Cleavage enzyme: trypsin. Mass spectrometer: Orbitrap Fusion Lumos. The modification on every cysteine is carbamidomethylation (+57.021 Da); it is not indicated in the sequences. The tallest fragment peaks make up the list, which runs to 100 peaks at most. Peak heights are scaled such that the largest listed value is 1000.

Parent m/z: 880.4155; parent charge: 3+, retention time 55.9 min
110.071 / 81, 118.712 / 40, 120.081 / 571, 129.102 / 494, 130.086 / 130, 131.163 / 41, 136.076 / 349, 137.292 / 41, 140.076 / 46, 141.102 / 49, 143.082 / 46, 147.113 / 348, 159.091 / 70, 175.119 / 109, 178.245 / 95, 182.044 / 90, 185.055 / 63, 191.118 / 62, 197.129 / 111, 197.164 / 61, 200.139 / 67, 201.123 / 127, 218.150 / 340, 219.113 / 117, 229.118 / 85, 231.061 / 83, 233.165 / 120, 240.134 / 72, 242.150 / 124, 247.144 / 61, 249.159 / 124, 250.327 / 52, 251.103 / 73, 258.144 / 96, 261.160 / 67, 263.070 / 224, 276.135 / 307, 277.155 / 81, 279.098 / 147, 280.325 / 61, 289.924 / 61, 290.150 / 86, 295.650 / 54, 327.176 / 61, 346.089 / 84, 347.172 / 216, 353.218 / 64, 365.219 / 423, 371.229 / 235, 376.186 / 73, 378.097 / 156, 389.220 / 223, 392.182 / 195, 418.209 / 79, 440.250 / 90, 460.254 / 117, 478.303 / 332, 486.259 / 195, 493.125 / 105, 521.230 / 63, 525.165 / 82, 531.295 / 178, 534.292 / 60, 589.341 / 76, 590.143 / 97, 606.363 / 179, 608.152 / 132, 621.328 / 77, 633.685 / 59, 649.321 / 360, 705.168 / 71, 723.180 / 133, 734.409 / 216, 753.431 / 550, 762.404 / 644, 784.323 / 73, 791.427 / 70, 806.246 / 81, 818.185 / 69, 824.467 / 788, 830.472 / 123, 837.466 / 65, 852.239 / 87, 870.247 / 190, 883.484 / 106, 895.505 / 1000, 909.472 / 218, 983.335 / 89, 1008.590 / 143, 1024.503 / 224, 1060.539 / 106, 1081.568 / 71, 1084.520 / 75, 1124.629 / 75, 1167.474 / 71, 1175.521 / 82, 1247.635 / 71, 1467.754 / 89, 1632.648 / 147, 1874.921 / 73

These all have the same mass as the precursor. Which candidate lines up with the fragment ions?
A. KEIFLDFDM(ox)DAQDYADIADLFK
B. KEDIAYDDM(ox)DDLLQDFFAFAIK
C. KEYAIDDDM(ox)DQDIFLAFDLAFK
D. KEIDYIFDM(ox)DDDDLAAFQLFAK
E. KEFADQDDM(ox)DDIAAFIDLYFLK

Which one? D, KEIDYIFDM(ox)DDDDLAAFQLFAK.

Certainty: firm
Interpreted peaks: imm(F) 120.081, y1-H2O 129.102, y1-NH3 130.086, imm(Y) 136.076, internal AA 143.082, y1 147.113, internal AF-CO 191.118, y2-H2O 200.139, y2-NH3 201.123, y2 218.150, internal AF 219.113, internal ID 229.118, internal DD 231.061, internal IF-CO 233.165, b2-H2O 240.134, internal QL 242.150, internal YI-CO 249.159, internal DY-CO 251.103, b2 258.144, internal IF 261.160, internal DM(ox) 263.070, internal FQ 276.135, internal YI 277.155, internal DY 279.098, internal AAF 290.150, internal DDD 346.089, internal AFQ 347.172, b3-H2O 353.218, y3 365.219, b3 371.229, internal IFD 376.186, internal DM(ox)D 378.097, internal FQL 389.220, internal IDY 392.182, internal AAFQ 418.209, internal AFQL 460.254, y4 478.303, b4 486.259, internal DM(ox)DD 493.125, internal FDM(ox)D 525.165, y5-NH3 589.341, y5 606.363, a5 621.328, b5 649.321, a6 734.409, y6 753.431, b6 762.404, y7 824.467, y8 895.505, b7 909.472, y9 1008.590, b8 1024.503